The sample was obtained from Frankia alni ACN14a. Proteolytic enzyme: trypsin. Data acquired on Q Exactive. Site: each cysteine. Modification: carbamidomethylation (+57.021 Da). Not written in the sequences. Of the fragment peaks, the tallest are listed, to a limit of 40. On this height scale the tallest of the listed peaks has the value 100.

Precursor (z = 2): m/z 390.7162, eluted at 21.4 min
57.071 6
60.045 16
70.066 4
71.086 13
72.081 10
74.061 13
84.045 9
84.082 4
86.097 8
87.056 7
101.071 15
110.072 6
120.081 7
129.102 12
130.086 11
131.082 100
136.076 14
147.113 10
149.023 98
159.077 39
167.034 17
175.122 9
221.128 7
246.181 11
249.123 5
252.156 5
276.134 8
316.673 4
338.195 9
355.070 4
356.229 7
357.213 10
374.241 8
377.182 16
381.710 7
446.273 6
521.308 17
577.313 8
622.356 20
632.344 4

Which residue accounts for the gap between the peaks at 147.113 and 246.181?
A residue mass of 99.068, that of valine (V), matches the observed gap of 99.068.

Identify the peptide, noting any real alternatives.
SATFQVK (99%)

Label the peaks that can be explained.
a1	60.045
imm. V	72.081
imm. T	74.061
imm. Q-NH3	84.045
imm. K-NH3	84.082
imm. Q	101.071
imm. F	120.081
y1-H2O	129.102
y1-NH3	130.086
a2	131.082
y1	147.113
b2	159.077
internal-TF-CO	221.128
y2	246.181
internal-TF	249.123
internal-FQ	276.134
y6-H2O++	338.195
y3-H2O	356.229
y3-NH3	357.213
y3	374.241
internal-TFQ	377.182
p-H2O++	381.710
y4	521.308
y5	622.356

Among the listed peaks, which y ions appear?
y1, y2, y3, y4 and y5.

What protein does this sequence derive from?
Peptide chain release factor 2 (prfB, Q0RR11), residues 175 to 181.

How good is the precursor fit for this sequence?
The error is +0.1 ppm, given a calculated m/z of 390.7162.